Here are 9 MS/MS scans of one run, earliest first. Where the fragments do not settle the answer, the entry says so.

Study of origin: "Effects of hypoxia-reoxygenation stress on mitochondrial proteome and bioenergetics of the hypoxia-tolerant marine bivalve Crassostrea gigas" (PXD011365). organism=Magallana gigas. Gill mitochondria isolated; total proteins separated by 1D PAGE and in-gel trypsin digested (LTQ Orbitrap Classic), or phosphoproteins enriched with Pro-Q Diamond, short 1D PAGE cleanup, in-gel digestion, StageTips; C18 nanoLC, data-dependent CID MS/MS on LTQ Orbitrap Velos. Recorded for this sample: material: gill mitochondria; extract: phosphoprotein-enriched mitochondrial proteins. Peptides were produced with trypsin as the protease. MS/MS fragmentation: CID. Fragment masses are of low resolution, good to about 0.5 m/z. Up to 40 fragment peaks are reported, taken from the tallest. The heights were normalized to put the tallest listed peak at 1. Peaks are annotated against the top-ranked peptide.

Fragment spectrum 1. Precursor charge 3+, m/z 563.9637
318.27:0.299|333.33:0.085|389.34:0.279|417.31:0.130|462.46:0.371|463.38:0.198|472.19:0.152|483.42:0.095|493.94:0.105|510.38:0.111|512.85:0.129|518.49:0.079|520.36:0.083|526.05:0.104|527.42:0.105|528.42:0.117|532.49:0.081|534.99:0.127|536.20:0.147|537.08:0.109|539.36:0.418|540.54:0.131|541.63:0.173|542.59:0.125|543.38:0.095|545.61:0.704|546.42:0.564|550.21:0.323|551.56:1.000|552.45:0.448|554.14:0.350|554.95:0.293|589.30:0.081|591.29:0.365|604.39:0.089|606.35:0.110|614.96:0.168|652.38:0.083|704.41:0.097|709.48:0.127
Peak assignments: {"333.33": "y3 +TGR", "462.46": "y4 +E", "591.29": "y5 +E", "704.41": "y6 +L", "604.39": "y11^2+", "483.42": "b5", "493.94": "b10^2+", "550.21": "b11^2+ +L", "614.96": "b12^2+ +E"}
Ranked matches:
* KILGASSQSNLEETGR (65%)

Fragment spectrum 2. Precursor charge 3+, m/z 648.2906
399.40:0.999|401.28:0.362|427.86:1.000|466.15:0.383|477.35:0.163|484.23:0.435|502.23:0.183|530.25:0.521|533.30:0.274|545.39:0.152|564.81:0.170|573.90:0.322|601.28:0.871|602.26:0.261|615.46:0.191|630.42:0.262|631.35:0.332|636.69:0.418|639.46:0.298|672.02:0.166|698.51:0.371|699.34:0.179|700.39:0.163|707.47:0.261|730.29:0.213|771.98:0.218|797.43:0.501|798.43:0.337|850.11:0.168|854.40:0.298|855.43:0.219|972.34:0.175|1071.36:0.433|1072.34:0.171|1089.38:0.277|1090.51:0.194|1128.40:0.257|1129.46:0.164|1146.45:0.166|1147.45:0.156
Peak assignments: {"401.28": "y3 +PER", "530.25": "y4 +E", "601.28": "y5 +A", "700.39": "y6 +V", "797.43": "y7 +P", "399.40": "y7^2+", "854.40": "y8 +G", "427.86": "y8^2+", "477.35": "y9^2+ +V", "698.51": "y13^2+", "466.15": "y13^3+", "850.11": "y15^2+ +C[+71.0371]E", "1089.38": "b9", "545.39": "b9^2+", "1146.45": "b10 +G", "573.90": "b10^2+", "672.02": "b12^2+ +PV", "707.47": "b13^2+ +A", "771.98": "b14^2+ +E", "972.34": "b8-H2O", "1128.40": "b10-H2O", "564.81": "b10-H2O^2+", "602.26": "y5 iso1", "1090.51": "b9 iso1", "1129.46": "b10-H2O iso1"}
Ranked matches:
* EDC[+71.0371]EFHSAVGPVAEPER (60%)

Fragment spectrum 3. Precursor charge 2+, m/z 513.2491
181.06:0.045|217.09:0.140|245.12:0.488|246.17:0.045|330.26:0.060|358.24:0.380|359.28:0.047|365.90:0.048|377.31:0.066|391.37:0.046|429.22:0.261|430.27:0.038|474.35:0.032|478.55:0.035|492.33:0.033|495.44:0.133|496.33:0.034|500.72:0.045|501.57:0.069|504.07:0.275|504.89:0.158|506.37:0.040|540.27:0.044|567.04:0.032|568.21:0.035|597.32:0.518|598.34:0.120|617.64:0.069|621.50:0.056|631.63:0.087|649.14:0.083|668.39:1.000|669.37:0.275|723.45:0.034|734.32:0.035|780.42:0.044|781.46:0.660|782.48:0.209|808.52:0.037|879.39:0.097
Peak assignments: none
Ranked matches: unknown

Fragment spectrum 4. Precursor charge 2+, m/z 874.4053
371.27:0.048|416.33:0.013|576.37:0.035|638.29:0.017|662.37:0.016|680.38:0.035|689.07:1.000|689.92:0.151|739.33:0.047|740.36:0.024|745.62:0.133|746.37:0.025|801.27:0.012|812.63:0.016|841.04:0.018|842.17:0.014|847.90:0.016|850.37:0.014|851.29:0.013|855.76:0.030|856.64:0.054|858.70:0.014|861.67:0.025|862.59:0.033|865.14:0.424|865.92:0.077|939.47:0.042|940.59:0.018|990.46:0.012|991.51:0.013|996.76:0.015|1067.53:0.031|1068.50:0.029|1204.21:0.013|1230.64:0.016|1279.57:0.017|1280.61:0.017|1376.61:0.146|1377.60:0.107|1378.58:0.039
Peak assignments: {"416.33": "y3 +IQR", "576.37": "y4 +C[+57.0215]", "739.33": "y5 +Y", "939.47": "y7 +AE", "1067.53": "y8 +Q", "1376.61": "y11 +PPD", "689.07": "y11^2+", "745.62": "y12^2+ +L", "371.27": "b3 +QEL", "680.38": "b6 +PPD", "662.37": "b6-H2O", "990.46": "b9-H2O", "991.51": "b9-NH3", "865.14": "precursor-H2O^2+", "740.36": "y5 iso1", "940.59": "y7 iso1", "1377.60": "y11 iso1"}
Ranked matches:
* QELPPDQAEYC[+57.0215]IQR as its M+1 isotope (90%)

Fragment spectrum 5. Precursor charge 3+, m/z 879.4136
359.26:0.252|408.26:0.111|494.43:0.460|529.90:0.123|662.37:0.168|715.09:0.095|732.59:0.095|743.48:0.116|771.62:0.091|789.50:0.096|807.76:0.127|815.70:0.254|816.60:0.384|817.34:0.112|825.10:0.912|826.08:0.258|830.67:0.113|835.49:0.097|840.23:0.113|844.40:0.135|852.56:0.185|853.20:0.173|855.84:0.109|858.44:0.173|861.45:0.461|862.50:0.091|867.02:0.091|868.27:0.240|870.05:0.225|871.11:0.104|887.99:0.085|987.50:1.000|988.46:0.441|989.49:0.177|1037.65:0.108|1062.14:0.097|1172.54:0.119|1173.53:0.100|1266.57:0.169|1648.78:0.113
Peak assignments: {"662.37": "y5", "987.50": "y9", "494.43": "y9^2+", "529.90": "y10^2+ +A", "1172.54": "y11 +N", "743.48": "b6", "732.59": "b13^2+", "789.50": "b14^2+ +N", "1648.78": "b15 +A", "825.10": "b15^2+", "359.26": "a3", "988.46": "y9 iso1", "1173.53": "y11 iso1"}
Ranked matches:
* KEEINESSQGTFINAPGGNPVMC[+57.0215]R as its M+1 isotope (85%)

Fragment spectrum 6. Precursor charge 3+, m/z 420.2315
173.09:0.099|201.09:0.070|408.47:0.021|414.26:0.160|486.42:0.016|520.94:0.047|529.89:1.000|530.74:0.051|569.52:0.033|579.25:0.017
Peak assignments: {"529.89": "y9^2+", "201.09": "b2 +SL", "520.94": "y9-H2O^2+", "173.09": "a2", "414.26": "precursor-H2O^3+"}
Ranked matches:
* SLSELLHFGQK (40%)

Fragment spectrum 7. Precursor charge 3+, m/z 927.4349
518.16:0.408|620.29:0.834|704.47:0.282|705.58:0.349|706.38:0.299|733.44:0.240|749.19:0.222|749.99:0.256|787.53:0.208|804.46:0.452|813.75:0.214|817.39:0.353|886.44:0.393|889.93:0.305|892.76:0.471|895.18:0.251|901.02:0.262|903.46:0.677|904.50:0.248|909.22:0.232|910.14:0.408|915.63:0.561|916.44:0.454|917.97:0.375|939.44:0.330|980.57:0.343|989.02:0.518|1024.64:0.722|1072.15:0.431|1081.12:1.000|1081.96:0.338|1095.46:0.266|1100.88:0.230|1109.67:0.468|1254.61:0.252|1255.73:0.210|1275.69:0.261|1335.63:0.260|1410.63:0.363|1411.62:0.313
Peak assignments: {"620.29": "y6", "733.44": "y7 +I", "804.46": "y8 +A", "903.46": "y9 +V", "1275.69": "y13", "889.93": "b16^2+", "939.44": "b17^2+ +V", "989.02": "b18^2+ +V", "1024.64": "b19^2+ +A", "1081.12": "b20^2+ +I", "1109.67": "b21^2+ +G", "787.53": "y8-NH3", "1072.15": "b20-H2O^2+", "904.50": "y9 iso1"}
Ranked matches:
* ELSDPAHSC[+71.0371]SFYPDASVVAIGTETGR (30%)

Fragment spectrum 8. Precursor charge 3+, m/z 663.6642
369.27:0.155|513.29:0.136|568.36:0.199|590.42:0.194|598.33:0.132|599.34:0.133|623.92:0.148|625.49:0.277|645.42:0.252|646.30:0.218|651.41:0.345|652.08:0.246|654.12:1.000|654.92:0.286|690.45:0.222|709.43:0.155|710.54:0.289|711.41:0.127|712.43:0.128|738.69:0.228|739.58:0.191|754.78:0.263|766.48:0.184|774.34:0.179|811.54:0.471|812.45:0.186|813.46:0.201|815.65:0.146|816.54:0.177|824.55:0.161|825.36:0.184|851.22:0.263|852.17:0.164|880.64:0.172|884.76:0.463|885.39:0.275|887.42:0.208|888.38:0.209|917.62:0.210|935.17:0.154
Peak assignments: {"885.39": "y19^2+", "625.49": "b14^2+", "710.54": "b16^2+ +AV", "811.54": "b18-H2O^2+"}
Ranked matches:
* FAGASAGAMTASLLAVGYDSK as its M+1 isotope (60%)

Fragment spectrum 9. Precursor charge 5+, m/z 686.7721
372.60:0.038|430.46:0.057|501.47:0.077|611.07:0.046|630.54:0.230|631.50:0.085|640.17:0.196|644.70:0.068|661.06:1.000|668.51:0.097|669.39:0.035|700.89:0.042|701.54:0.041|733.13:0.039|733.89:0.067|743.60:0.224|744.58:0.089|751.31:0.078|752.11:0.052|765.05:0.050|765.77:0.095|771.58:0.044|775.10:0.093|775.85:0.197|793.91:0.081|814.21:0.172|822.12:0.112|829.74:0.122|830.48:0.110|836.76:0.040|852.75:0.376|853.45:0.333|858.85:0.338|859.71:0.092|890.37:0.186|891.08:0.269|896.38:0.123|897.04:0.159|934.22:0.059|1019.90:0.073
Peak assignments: {"430.46": "y4", "501.47": "y5 +A", "630.54": "y6 +E", "743.60": "y7 +I", "372.60": "y7^2+", "829.74": "b21^3+", "858.85": "b22^3+ +S", "896.38": "b23^3+ +L", "631.50": "y6 iso1", "744.58": "y7 iso1"}
Ranked matches:
* M[+15.9949]KDVLQITPHEIKDTLIEMAYSLIEAGLIK as its M+1 isotope (50%)
* MKDVLQ[+0.9840]ITPHEIKDTLIEM[+15.9949]AYSLIEAGLIK (15%)
* M[+15.9949]KDVLQ[+0.9840]ITPHEIKDTLIEMAYSLIEAGLIK (15%)